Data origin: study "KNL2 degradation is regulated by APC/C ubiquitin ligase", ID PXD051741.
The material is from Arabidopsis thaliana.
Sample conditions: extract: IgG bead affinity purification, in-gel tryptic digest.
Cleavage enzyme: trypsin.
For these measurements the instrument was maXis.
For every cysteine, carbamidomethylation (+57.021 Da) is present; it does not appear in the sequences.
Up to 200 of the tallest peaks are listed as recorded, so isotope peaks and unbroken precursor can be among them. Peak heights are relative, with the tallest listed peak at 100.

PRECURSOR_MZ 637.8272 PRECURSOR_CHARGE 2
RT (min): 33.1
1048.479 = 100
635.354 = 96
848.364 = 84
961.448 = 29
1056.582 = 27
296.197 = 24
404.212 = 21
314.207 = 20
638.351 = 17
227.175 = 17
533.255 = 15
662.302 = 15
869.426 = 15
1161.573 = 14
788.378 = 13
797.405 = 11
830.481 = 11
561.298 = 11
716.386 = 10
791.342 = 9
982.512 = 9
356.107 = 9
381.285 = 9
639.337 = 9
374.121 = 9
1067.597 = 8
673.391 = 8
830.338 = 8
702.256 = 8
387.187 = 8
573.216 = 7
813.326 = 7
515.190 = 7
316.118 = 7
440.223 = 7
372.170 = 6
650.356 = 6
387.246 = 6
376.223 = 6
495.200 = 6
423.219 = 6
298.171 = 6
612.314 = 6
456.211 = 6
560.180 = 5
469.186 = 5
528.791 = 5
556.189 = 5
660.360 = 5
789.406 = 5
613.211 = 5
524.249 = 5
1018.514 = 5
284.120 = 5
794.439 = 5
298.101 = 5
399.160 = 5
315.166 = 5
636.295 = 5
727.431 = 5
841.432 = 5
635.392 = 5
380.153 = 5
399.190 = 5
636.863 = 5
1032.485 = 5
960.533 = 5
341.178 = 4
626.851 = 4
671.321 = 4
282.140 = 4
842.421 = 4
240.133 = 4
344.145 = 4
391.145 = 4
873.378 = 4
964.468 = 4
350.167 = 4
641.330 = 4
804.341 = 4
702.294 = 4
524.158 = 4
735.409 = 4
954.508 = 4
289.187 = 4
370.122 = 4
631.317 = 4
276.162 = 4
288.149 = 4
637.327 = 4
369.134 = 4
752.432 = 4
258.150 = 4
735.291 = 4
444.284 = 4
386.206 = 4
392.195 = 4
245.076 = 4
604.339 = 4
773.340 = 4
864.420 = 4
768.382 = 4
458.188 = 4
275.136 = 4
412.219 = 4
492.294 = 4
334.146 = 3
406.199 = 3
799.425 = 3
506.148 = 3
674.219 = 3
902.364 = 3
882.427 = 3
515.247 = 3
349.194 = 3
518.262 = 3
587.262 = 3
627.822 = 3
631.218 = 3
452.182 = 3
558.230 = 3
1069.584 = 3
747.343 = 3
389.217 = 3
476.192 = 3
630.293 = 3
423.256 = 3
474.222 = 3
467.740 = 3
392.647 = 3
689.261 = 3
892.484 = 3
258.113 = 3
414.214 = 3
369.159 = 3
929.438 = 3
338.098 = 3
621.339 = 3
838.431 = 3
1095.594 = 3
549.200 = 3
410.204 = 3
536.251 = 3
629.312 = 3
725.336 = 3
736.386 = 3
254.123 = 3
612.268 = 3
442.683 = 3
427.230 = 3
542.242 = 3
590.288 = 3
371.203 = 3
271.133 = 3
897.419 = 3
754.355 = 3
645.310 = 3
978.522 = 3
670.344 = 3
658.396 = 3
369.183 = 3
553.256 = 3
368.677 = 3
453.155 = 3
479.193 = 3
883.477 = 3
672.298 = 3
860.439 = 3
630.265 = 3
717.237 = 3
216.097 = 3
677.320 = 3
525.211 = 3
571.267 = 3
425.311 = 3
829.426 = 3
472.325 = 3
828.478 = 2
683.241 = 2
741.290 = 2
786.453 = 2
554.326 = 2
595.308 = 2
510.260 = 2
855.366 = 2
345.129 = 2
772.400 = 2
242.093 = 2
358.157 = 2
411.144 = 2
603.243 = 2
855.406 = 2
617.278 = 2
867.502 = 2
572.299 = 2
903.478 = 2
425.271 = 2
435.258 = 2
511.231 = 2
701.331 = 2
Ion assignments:
- 289.187: y3 +AAK
- 404.212: y4 +D
- 533.255: y5 +E
- 662.302: y6 +E
- 791.342: y7 +E
- 848.364: y8 +G
- 961.448: y9 +L
- 1048.479: y10 +S
- 1161.573: y11 +L
- 227.175: b2 +IL
- 314.207: b3 +S
- 386.206: y4-H2O
- 387.187: y4-NH3
- 515.247: y5-H2O
- 296.197: b3-H2O
- 629.312: precursor-NH3++
- 356.107: int. EED-H2O
- 374.121: int. EED
Possible identities:
* ILSLGEEEDAAK [99%]
PTMs: none | Elemental formula: C54H91N13O22 | Calculated mass: 1273.6402 Da | Precursor error: -0.2 ppm | Share of listed intensity explained: 31% | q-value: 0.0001